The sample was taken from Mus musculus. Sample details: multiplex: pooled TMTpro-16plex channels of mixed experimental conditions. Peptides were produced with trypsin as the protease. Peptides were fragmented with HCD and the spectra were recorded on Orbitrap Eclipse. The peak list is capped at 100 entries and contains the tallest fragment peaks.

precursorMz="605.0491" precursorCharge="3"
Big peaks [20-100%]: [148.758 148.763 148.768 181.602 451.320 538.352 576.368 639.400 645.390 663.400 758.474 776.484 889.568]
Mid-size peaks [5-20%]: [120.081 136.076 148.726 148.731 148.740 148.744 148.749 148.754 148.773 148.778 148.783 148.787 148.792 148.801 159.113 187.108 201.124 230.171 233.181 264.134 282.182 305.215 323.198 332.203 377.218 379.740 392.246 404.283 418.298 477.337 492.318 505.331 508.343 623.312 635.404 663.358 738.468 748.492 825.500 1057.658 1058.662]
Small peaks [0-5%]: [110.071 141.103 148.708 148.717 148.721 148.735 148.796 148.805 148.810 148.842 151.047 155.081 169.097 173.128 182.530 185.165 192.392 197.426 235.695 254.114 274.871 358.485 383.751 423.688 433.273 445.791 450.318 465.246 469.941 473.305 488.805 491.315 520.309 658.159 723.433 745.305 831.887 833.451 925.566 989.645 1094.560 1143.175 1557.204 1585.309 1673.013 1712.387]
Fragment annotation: 451.32 = y1+ | 538.35 = y2+ | 639.40 = y3+ | 738.47 = y4+ | 825.50 = y5+ | 392.25 = b1+ | 505.33 = b2+ | 576.37 = b3+ | 663.40 = b4+ | 776.48 = b5+ | 889.57 = b6+ | 645.39 = b4-H2O+ | 758.47 = b5-H2O+ | 1057.66 = b8-H2O+ | 477.34 = a2+ | 635.40 = a4+ | 748.49 = a5+ | 159.11 = internal VS-CO | 169.10 = internal VS-H2O | 173.13 = internal SL-CO | 187.11 = internal VS | 201.12 = internal SL | 305.22 = intact tag | 1058.66 = b8-H2O+ isotope
Call: [TMTpro]-SLASLLVSVTSK[TMTpro] (confidence 0.99)
Monoisotopic mass: 1812.1217 Da; Error: +2.1 ppm; Explained intensity: 54%; Bond coverage: 11 of 11; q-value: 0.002; Protein: Exosome complex exonuclease RRP42 (Exosc7, Q9D0M0); Residues: 222-233; Organism: Mus musculus; Measured neutral mass: 1812.125 Da